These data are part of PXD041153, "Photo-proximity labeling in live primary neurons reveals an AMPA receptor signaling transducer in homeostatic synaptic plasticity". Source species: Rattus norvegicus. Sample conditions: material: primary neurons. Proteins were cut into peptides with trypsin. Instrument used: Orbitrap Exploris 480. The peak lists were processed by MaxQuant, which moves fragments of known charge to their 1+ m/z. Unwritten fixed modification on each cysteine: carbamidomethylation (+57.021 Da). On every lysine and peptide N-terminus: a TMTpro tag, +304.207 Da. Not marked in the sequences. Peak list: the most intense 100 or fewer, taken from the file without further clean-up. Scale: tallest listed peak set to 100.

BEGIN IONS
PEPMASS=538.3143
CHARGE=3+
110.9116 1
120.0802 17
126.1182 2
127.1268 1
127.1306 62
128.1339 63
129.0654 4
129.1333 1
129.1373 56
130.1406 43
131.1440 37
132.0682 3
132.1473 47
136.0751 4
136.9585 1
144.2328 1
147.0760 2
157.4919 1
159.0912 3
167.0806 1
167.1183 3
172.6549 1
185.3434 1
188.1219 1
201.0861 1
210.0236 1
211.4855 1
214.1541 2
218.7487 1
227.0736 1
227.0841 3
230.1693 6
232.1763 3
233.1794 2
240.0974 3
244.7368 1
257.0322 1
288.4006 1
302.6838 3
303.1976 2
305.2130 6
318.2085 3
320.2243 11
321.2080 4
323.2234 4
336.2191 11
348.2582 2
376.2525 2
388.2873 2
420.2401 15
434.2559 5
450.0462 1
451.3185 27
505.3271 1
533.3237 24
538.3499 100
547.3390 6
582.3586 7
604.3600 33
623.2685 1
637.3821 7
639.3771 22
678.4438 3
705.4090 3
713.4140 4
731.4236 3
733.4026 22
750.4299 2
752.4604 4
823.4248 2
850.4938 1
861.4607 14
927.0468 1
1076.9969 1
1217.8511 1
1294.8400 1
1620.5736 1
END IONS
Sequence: DIAEQLGMK, 99%
Mass error: +3.7 ppm; Bonds covered: 8 of 8; Precursor neutral mass: 1611.921 Da; Residues whose order the peaks leave open: none
Annotation: y(1) (451.3185), y(2) (582.3586), y(3) (639.3771), y(4) (752.4604), b(1) (420.2401), b(2) (533.3237), b(3) (604.3600), b(4) (733.4026), b(5) (861.4607), a(2) (505.3271), a(4) (705.4090), internal AE (201.0861), intact tag (305.2130), tag reporter (126.1182), tag reporter (127.1268), tag reporter (127.1306), tag reporter (128.1339), tag reporter (129.1333), tag reporter (129.1373), tag reporter (130.1406), tag reporter (131.1440), tag reporter (132.1473)